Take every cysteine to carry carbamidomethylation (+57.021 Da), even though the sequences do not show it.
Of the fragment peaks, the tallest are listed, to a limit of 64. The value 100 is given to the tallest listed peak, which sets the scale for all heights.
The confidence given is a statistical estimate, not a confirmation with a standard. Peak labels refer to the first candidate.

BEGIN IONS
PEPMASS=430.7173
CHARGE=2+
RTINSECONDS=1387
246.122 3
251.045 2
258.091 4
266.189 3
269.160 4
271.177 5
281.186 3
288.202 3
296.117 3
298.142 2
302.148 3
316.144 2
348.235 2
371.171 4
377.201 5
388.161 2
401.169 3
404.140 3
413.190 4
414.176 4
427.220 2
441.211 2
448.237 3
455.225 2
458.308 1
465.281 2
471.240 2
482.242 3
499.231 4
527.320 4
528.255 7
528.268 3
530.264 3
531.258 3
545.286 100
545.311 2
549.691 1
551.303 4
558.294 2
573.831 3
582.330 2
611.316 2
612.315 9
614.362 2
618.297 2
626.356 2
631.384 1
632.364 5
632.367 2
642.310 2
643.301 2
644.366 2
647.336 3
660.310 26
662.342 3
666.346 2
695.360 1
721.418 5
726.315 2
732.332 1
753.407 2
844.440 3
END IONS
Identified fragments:
m/z 258.091: internal-PC
m/z 271.177: y2-NH3
m/z 288.202: y2
m/z 298.142: b3-H2O
m/z 448.237: y3
m/z 528.255: y4-NH3
m/z 545.286: y4
m/z 642.310: y5-H2O
m/z 660.310: y5
Suggested sequence: SIDPCIR (prob. 98%)
PTMs: only the fixed ones; Elemental formula: C35H61N11O12S; Calculated monoisotopic mass: 859.4222 Da; Precursor error: -2.5 ppm; Intensity explained: 51%; Source protein: TonB-dependent outer membrane receptor (CCNA_01155, A0A0H3C8S1); Neutral mass: 859.420 Da; Order not fixed by the main ion series: S1-I2, I6-R7

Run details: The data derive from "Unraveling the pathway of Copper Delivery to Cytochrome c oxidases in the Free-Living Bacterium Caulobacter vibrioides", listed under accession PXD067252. Source species: Caulobacter vibrioides NA1000. The digest was prepared with trypsin. MS instrument: timsTOF Pro.